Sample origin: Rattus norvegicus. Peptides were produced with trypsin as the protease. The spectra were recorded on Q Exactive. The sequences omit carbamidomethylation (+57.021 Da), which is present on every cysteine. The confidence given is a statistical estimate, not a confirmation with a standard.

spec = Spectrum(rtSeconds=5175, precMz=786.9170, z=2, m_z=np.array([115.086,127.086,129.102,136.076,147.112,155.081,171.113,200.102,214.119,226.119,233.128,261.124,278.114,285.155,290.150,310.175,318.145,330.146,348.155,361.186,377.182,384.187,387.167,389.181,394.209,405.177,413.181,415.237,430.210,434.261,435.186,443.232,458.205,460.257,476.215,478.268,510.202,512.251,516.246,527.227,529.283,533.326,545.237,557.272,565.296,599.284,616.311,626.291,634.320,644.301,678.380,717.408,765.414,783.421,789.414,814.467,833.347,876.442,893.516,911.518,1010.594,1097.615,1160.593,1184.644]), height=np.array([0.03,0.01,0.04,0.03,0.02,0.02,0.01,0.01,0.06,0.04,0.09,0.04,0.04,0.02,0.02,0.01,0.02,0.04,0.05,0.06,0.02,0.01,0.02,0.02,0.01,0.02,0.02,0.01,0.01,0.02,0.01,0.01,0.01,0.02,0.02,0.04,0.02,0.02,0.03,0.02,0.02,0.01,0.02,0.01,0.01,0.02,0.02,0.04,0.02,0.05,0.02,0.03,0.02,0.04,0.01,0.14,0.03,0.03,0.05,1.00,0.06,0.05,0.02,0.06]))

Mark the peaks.
* 147.112 = y1 +K
* 434.261 = y4 +SLS
* 533.326 = y5 +V
* 717.408 = y7 +PS
* 814.467 = y8 +P
* 911.518 = y9 +P
* 1010.594 = y10 +V
* 1097.615 = y11 +S
* 1184.644 = y12 +S
* 226.119 = b3 +AGP
* 389.181 = b4 +Y
* 476.215 = b5 +S
* 129.102 = y1-H2O
* 893.516 = y9-H2O
* 458.205 = b5-H2O
* 545.237 = b6-H2O
* 644.301 = b7-H2O
* 361.186 = a4
* 127.086 = GP-CO internal
* 155.081 = GP internal
* 233.128 = PY-CO internal
* 261.124 = PY internal
* 318.145 = GPY internal
* 330.146 = PYS-H2O internal
* 348.155 = PYS internal
* 405.177 = GPYS internal
* 435.186 = PYSS internal
* 478.268 = PPPSV internal
* 565.296 = PPPSVS internal
* 136.076 = immonium Y

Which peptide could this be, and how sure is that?
- AGPYSSVPPPSVSLSK [99%]

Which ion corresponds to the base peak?
m/z 911.518 is identified as y9, representing the last 9 residues (PPPSVSLSK), charge 1+.

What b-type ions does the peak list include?
b3, b4 and b5.

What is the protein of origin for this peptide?
Nucleolar and coiled-body phosphoprotein 1 (Nolc1, P41777), residues 296 to 311.